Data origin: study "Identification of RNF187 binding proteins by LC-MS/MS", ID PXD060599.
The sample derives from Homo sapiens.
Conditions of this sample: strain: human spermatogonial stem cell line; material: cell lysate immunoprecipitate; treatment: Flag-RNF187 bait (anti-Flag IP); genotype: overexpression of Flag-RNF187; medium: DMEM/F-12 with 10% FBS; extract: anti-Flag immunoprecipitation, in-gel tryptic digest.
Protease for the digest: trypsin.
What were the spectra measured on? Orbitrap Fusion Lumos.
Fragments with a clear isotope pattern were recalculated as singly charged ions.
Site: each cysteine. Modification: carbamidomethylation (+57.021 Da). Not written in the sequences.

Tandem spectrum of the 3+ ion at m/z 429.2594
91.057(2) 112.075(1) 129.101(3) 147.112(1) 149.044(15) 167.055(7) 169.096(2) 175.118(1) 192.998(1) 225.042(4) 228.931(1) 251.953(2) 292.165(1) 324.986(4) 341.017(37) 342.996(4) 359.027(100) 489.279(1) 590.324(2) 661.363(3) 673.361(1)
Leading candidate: no confident match
Neutral mass: 1284.756 Da